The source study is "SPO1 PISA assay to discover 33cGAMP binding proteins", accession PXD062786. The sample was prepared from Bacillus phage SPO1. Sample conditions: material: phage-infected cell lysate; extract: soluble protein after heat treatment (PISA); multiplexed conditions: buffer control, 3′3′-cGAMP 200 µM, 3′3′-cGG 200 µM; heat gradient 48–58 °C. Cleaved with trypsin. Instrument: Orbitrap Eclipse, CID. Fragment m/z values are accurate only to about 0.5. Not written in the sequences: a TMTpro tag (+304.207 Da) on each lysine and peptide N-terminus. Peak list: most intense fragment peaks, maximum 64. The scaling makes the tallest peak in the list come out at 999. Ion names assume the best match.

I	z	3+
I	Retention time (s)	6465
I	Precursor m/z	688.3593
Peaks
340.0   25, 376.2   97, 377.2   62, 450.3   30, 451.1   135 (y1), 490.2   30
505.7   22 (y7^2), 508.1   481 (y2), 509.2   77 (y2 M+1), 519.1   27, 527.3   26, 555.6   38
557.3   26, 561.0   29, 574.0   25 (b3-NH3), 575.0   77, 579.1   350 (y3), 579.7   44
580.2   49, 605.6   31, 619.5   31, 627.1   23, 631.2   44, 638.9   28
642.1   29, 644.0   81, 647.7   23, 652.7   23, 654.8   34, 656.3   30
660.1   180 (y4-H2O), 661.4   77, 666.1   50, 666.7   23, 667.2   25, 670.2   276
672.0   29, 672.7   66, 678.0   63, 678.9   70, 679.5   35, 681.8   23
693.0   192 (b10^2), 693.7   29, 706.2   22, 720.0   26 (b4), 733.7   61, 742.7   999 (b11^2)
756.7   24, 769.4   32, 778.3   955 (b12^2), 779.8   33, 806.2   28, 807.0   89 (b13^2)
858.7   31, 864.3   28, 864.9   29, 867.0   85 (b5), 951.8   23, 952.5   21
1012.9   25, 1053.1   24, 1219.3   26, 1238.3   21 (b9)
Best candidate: GDNEFGEGQFVAGK
Posterior probability: 99%
Mods: only the fixed ones
Elemental formula: C79[13C]14H141N19[15N]4O29
Calculated mass: 2062.0617 Da
Intensity explained: 63%
Cleavages seen: 8 of 13
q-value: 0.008
Measured neutral mass: 2062.056 Da